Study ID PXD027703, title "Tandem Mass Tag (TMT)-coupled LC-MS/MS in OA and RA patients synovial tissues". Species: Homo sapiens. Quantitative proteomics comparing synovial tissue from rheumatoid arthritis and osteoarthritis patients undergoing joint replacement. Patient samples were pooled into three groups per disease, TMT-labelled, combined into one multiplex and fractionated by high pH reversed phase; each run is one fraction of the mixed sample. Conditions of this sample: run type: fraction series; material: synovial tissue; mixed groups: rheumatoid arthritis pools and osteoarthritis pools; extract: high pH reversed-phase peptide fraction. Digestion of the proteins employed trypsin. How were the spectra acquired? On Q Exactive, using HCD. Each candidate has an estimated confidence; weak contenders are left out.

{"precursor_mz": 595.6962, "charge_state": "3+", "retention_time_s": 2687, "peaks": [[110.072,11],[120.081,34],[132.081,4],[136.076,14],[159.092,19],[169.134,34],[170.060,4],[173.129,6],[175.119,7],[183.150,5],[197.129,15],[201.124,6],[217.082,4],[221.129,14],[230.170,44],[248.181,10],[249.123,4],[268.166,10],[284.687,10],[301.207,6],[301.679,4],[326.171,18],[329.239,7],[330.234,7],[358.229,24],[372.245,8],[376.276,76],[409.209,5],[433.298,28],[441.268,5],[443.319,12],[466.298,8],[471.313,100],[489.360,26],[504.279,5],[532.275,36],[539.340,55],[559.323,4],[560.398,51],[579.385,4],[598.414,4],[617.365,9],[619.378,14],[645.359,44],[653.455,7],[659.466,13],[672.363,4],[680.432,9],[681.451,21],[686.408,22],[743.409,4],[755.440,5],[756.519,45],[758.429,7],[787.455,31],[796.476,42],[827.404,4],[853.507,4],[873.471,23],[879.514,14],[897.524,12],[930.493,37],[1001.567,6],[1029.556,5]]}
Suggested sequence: (tmt)-AAC(cam)LLDGVPVALK(tmt) (99%)
Calculated mass: 1784.0636 Da
Precursor error: +1.8 ppm
Share of listed intensity explained: 40%
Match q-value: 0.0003
Protein match: Serine/threonine-protein kinase Nek7 (NEK7, Q8TDX7)
Taxon: Homo sapiens
Annotated peaks:
| m/z | ion |
|---|---|
| 376.276 | y1+ |
| 489.360 | y2+ |
| 560.398 | y3+ |
| 659.466 | y4+ |
| 330.234 | y4++ |
| 756.519 | y5+ |
| 301.207 | b1+ |
| 372.245 | b2+ |
| 532.275 | b3+ |
| 645.359 | b4+ |
| 873.471 | b6+ |
| 930.493 | b7+ |
| 1029.556 | b8+ |
| 504.279 | a3+ |
| 617.365 | a4+ |
| 1001.567 | a8+ |
| 268.166 | int(PVA) |
| 230.170 | whole tag |